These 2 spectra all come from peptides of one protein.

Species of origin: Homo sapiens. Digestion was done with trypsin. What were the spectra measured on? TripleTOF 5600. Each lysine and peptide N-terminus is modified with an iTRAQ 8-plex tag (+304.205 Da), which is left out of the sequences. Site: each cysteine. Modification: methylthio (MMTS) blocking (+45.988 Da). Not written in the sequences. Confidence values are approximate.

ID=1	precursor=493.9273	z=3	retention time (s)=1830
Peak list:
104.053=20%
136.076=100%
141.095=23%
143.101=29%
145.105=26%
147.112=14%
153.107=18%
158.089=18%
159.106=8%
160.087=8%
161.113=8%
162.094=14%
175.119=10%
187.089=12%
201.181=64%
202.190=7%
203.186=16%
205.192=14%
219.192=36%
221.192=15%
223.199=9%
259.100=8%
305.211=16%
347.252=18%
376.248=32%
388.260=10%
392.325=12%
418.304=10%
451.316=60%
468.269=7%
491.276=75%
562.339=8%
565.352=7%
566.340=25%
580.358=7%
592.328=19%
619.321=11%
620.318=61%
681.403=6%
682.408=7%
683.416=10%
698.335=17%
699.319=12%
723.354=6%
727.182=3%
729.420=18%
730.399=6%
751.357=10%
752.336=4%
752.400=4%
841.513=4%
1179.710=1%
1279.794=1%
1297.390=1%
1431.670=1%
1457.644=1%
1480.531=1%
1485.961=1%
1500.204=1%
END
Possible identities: {"ADEMYDK": "99%"}
Peak labels:
451.316  y1+
566.340  y2+
376.248  b1+
491.276  b2+
620.318  b3+
751.357  b4+
592.328  a3+
104.053  imm M
136.076  imm Y
305.211  intact tag

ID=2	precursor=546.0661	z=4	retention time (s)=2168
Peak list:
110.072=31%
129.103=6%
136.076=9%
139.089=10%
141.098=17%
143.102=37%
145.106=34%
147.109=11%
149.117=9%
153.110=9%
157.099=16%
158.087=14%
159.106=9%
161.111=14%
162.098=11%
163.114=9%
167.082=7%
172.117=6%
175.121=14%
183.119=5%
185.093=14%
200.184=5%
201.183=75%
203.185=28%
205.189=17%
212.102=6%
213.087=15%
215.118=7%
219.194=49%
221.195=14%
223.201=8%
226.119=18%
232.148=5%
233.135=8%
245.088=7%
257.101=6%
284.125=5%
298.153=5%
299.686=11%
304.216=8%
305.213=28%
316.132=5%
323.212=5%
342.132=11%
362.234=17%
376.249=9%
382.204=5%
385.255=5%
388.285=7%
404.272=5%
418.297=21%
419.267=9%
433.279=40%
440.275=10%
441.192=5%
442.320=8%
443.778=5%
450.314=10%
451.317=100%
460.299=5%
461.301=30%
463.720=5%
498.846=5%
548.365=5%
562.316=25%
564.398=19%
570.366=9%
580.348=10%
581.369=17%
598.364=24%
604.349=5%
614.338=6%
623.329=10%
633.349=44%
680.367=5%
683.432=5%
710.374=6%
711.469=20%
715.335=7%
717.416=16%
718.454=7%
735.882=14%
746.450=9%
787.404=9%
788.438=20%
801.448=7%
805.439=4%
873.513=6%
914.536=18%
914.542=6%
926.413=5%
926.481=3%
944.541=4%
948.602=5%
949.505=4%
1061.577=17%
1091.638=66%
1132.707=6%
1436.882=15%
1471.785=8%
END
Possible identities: {"NREPLM[+15.9949]PSPQFIK": "98%"}
Peak labels:
451.317  y1+
564.398  y2+
711.469  y3+
801.448  b4+
914.536  b5+
1061.577  b6+
623.329  b8++
735.882  b10++
305.213  intact tag

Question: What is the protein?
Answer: Mitochondrial import receptor subunit TOM70 (TOMM70, O94826).

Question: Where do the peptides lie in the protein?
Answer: NREPLMPSPQFIK (246-258), ADEMYDK (495-501).

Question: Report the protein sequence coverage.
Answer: 20 out of 608 residues (3%).